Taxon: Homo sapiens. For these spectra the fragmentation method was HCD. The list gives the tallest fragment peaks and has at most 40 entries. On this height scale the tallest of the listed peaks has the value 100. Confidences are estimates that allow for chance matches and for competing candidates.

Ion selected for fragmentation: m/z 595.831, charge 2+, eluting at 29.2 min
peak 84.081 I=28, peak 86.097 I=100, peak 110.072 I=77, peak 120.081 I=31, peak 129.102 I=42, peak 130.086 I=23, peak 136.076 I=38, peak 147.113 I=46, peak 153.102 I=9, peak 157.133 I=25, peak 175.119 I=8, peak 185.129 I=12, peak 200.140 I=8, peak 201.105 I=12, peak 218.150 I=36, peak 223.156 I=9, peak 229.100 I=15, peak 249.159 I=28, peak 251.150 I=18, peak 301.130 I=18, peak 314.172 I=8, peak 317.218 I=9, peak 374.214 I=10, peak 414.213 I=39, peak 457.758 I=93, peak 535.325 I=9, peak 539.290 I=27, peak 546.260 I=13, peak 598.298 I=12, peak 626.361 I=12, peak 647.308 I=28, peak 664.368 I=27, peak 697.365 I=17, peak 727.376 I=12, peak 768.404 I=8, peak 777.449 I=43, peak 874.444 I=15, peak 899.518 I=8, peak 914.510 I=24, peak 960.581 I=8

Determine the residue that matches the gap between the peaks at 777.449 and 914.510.
The residue matching the gap of 137.061 is histidine (H), residue mass 137.059.

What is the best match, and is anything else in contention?
* IYHLEAFVAK - 0.99

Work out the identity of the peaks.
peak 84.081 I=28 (immonium K-17), peak 86.097 I=100 (immonium L/I), peak 110.072 I=77 (immonium H), peak 120.081 I=31 (immonium F), peak 129.102 I=42 (y1-18), peak 130.086 I=23 (y1-17), peak 136.076 I=38 (immonium Y), peak 147.113 I=46 (y1), peak 153.102 I=9 (none), peak 157.133 I=25 (none), peak 175.119 I=8 (none), peak 185.129 I=12 (none), peak 200.140 I=8 (y2-18), peak 201.105 I=12 (none), peak 218.150 I=36 (y2), peak 223.156 I=9 (HL-28 internal), peak 229.100 I=15 (none), peak 249.159 I=28 (a2), peak 251.150 I=18 (HL internal), peak 301.130 I=18 (YH internal), peak 314.172 I=8 (LEA internal), peak 317.218 I=9 (y3), peak 374.214 I=10 (none), peak 414.213 I=39 (b3), peak 457.758 I=93 (y8^2), peak 535.325 I=9 (y5), peak 539.290 I=27 (y9^2), peak 546.260 I=13 (none), peak 598.298 I=12 (none), peak 626.361 I=12 (none), peak 647.308 I=28 (none), peak 664.368 I=27 (y6), peak 697.365 I=17 (none), peak 727.376 I=12 (b6), peak 768.404 I=8 (none), peak 777.449 I=43 (y7), peak 874.444 I=15 (b7), peak 899.518 I=8 (none), peak 914.510 I=24 (y8), peak 960.581 I=8 (none)